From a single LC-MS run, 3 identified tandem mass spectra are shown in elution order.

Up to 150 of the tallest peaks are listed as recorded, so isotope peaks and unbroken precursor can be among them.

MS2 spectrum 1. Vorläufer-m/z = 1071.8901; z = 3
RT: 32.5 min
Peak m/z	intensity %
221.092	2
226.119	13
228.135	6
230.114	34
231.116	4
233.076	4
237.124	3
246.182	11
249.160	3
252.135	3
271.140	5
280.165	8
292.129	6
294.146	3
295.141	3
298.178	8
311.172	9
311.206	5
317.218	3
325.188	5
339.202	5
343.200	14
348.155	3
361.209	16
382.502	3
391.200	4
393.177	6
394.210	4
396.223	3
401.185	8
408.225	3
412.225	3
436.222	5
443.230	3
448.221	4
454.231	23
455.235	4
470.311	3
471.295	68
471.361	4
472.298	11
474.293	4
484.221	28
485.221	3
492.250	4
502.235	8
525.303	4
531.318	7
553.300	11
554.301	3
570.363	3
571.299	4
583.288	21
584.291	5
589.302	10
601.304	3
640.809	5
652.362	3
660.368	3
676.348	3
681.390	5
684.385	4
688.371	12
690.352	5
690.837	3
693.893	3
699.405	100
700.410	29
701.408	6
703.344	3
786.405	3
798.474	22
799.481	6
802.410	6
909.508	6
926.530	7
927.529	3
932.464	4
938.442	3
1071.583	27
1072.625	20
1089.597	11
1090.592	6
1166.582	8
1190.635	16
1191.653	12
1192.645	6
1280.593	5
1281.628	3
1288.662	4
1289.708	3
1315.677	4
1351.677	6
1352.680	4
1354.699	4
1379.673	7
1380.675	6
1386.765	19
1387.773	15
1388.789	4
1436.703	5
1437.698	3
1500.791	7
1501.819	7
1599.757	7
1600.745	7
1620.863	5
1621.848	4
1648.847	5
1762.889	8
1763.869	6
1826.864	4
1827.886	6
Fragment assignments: 221.092 (int. GY) | 226.119 (int. PAG) | 228.135 (int. IN) | 230.114 (b2) | 231.116 (b2 isotope) | 246.182 (y2) | 271.140 (int. NVG) | 280.165 (int. PVT-H2O) | 292.129 (int. YQ) | 298.178 (int. PVT) | 311.172 (int. NPV) | 325.188 (b3-H2O) | 339.202 (int. PAGI) | 343.200 (b3) | 361.209 (y3) | 391.200 (int. YIN) | 393.177 (int. TYQ) | 396.223 (int. QVPA) | 448.221 (int. SFNV) | 454.231 (b4-NH3) | 455.235 (b4-NH3 isotope) | 474.293 (y4) | 531.318 (y5) | 553.300 (int. PAGIDV) | 554.301 (int. PAGIDV isotope) | 589.302 (int. PVTYQ) | 640.809 (b11++) | 681.390 (y7-H2O) | 684.385 (b6) | 688.371 (int. PVTYQV) | 690.352 (b12++) | 693.893 (y13++) | 699.405 (y7) | 700.410 (y7 isotope) | 701.408 (y7 2nd isotope) | 798.474 (y8) | 799.481 (y8 isotope) | 909.508 (y9-NH3) | 926.530 (y9) | 927.529 (y9 isotope) | 932.464 (b8) | 1089.597 (y10) | 1090.592 (y10 isotope) | 1166.582 (b10) | 1190.635 (y11) | 1280.593 (b11) | 1289.708 (y12) | 1315.677 (b12-CH4SO) | 1351.677 (a12) | 1352.680 (a12 isotope) | 1379.673 (b12) | 1380.675 (b12 isotope) | 1386.765 (y13) | 1387.773 (y13 isotope) | 1436.703 (b13) | 1437.698 (b13 isotope) | 1500.791 (y14) | 1599.757 (b14) | 1648.847 (b15-CH4SO) | 1762.889 (b16-CH4SO) | 1826.864 (b16)
Proposed sequence: TQIQGRTM[Oxidation]SFNVGYINPVTYQVPAGIDVK selected as M+1 0.98
Explained intensity: 61% | From protein: Large ribosomal subunit protein uL6 (rplF, A0A0K2G9V7)

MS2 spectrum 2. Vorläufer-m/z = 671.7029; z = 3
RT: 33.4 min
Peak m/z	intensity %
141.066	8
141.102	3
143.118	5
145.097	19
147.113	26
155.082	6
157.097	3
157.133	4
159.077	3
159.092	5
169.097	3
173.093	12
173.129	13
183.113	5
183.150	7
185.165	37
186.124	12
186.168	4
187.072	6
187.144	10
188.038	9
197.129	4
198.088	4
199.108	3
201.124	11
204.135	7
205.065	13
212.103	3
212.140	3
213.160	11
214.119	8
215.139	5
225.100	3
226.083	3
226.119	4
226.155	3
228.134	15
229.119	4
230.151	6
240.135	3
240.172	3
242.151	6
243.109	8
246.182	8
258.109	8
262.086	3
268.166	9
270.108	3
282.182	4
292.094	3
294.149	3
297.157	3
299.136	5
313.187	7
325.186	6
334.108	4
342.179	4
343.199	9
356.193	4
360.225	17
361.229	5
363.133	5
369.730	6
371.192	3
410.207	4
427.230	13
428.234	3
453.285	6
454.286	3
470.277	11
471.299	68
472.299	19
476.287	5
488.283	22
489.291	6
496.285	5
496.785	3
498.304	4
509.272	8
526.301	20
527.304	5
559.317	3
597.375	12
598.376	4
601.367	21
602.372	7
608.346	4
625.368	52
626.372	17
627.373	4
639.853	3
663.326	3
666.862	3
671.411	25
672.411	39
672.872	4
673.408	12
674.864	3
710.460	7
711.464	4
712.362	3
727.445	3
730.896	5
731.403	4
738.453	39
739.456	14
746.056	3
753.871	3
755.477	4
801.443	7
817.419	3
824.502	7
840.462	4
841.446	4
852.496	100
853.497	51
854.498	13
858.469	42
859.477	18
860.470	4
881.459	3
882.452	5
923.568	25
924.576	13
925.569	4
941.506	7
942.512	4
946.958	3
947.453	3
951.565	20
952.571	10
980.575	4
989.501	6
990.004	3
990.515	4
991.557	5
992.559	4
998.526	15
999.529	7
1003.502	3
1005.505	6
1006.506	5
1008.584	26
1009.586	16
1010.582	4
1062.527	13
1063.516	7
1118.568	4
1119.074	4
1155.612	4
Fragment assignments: 147.113 (y1) | 157.097 (int. VG) | 159.077 (int. GE-CO) | 185.165 (int. VL-CO) | 186.168 (int. VL-CO isotope) | 187.072 (int. GE) | 205.065 (int. GM[Oxidation]) | 213.160 (int. VL) | 214.119 (b3++) | 228.134 (int. LN) | 242.151 (int. IQ) | 243.109 (int. QN) | 246.182 (y2) | 258.109 (int. GEA) | 262.086 (int. GM[Oxidation]G) | 313.187 (b5++) | 334.108 (int. M[Oxidation]GE) | 342.179 (int. QNV) | 343.199 (y3-NH3) | 356.193 (int. IQN) | 360.225 (y3) | 361.229 (y3 isotope) | 369.730 (b6++) | 371.192 (int. GEAI) | 410.207 (b3-NH3) | 427.230 (b3) | 428.234 (b3 isotope) | 476.287 (b8++) | 488.283 (y4) | 496.285 (b9-NH3++) | 496.785 (b9-NH3++ isotope) | 498.304 (a4) | 509.272 (b4-NH3) | 526.301 (b4) | 527.304 (b4 isotope) | 597.375 (a5) | 598.376 (a5 isotope) | 601.367 (y5) | 602.372 (y5 isotope) | 608.346 (b5-NH3) | 625.368 (b5) | 626.372 (b5 isotope) | 627.373 (b5 2nd isotope) | 710.460 (a6) | 711.464 (a6 isotope) | 738.453 (b6) | 739.456 (b6 isotope) | 801.443 (y7) | 824.502 (a7) | 840.462 (y8-H2O) | 841.446 (y8-NH3) | 852.496 (b7) | 853.497 (b7 isotope) | 854.498 (b7 2nd isotope) | 858.469 (y8) | 859.477 (y8 isotope) | 923.568 (a8) | 924.576 (a8 isotope) | 941.506 (y9-CH4SO) | 942.512 (y9-CH4SO isotope) | 951.565 (b8) | 952.571 (b8 isotope) | 991.557 (b9-NH3) | 992.559 (b9-NH3 isotope) | 998.526 (y10-CH4SO) | 999.529 (y10-CH4SO isotope) | 1005.505 (y9) | 1006.506 (y9 isotope) | 1008.584 (b9) | 1009.586 (b9 isotope) | 1010.582 (b9 2nd isotope) | 1062.527 (y10) | 1155.612 (b10)
Proposed sequence: [Formyl]-LERVVLNVGM[Oxidation]GEAIQNVK 0.90
Explained intensity: 64% | From protein: Large ribosomal subunit protein uL5 (rplE, A0A0K2G9J7)

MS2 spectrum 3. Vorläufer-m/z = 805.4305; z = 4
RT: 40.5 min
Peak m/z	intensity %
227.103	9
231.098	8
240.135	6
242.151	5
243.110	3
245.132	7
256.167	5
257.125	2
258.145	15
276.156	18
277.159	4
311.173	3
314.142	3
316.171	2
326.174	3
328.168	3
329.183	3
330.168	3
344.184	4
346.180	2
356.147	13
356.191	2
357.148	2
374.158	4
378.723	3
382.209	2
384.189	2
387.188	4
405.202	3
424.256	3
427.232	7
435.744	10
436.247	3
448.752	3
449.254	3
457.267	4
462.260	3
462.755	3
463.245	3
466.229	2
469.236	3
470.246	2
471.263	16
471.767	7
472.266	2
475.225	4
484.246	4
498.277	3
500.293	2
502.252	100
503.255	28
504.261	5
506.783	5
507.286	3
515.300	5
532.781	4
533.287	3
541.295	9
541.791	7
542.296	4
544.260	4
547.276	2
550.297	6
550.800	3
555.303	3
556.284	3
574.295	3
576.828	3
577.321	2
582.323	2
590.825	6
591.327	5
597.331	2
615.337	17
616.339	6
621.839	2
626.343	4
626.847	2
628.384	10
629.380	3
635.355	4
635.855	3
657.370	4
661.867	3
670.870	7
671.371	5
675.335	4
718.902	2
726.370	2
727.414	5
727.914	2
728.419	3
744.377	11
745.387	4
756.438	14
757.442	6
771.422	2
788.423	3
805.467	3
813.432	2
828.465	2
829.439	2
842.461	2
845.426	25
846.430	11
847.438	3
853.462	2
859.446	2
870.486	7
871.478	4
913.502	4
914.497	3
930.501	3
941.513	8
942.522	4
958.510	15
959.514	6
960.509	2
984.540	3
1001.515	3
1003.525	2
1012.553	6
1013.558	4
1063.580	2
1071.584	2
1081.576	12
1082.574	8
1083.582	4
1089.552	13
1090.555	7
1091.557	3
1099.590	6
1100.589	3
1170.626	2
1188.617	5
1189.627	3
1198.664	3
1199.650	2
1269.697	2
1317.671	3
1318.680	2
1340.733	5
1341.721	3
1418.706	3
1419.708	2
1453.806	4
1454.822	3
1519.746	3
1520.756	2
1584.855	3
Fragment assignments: 227.103 (int. PE) | 231.098 (int. TE) | 242.151 (int. LQ) | 243.110 (int. QN) | 245.132 (int. LM) | 256.167 (int. AAL) | 257.125 (int. NAA) | 258.145 (y2-H2O) | 276.156 (y2) | 277.159 (y2 isotope) | 316.171 (int. ALM) | 326.174 (int. ITE-H2O) | 328.168 (int. MLT-H2O) | 329.183 (int. AASV) | 330.168 (int. TEV) | 344.184 (int. ITE) | 346.180 (int. MLT) | 356.147 (int. PEE) | 356.191 (int. LQN) | 357.148 (int. PEE isotope) | 378.723 (b7++) | 387.188 (y3-H2O) | 405.202 (y3) | 427.232 (b4-NH3) | 435.744 (b8++) | 436.247 (b8++ isotope) | 457.267 (int. ITEI) | 462.260 (b9-H2O++) | 462.755 (b9-NH3++) | 471.263 (b9++) | 471.767 (b9++ isotope) | 472.266 (b9++ 2nd isotope) | 475.225 (int. MITE) | 484.246 (y4-H2O) | 498.277 (b5-NH3) | 502.252 (y4) | 503.255 (y4 isotope) | 504.261 (y4 2nd isotope) | 506.783 (b10++) | 507.286 (b10++ isotope) | 515.300 (b5) | 541.295 (b11-H2O++) | 550.297 (b11++) | 550.800 (b11++ isotope) | 590.825 (b12-H2O++) | 591.327 (b12-H2O++ isotope) | 597.331 (y5-H2O) | 615.337 (y5) | 616.339 (y5 isotope) | 626.343 (b13-H2O++) | 626.847 (b13-H2O++ isotope) | 628.384 (b6) | 635.355 (b13++) | 635.855 (b13++ isotope) | 661.867 (b14-H2O++) | 670.870 (b14++) | 671.371 (b14++ isotope) | 718.902 (b15-NH3++) | 726.370 (y6-H2O) | 727.414 (b15++) | 727.914 (b15++ isotope) | 728.419 (b15++ 2nd isotope) | 744.377 (y6) | 745.387 (y6 isotope) | 756.438 (b7) | 757.442 (b7 isotope) | 845.426 (y7) | 846.430 (y7 isotope) | 847.438 (y7 2nd isotope) | 853.462 (b8-NH3) | 870.486 (b8) | 941.513 (b9) | 942.522 (b9 isotope) | 958.510 (y8) | 959.514 (y8 isotope) | 1001.515 (y18-NH3++) | 1012.553 (b10) | 1013.558 (b10 isotope) | 1081.576 (b11-H2O) | 1082.574 (b11-H2O isotope) | 1083.582 (b11-H2O 2nd isotope) | 1089.552 (y9) | 1090.555 (y9 isotope) | 1091.557 (y9 2nd isotope) | 1099.590 (b11) | 1100.589 (b11 isotope) | 1170.626 (y10-H2O) | 1188.617 (y10) | 1189.627 (y10 isotope) | 1198.664 (b12) | 1269.697 (b13) | 1317.671 (y11) | 1318.680 (y11 isotope) | 1340.733 (b14) | 1418.706 (y12) | 1419.708 (y12 isotope) | 1453.806 (b15) | 1454.822 (b15 isotope) | 1519.746 (y13) | 1520.756 (y13 isotope) | 1584.855 (b16)
Proposed sequence: VSRTALQNAASVAALMLTTEVMITEIPEEK selected as M+2 0.99
Explained intensity: 82% | From protein: Chaperonin GroEL (groEL, A0A0K2G9S5)

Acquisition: The biological material was derived from Nitrospira moscoviensis. Sample conditions: strain: M-1; genome: NZ_CP011801.1; material: cells; medium: NOB mineral salts medium with nitrite; setting: membrane bioreactor, steady state; extract: membrane protein fraction (DDM solubilised). Protein cleavage by trypsin. Instrument of acquisition: Q Exactive.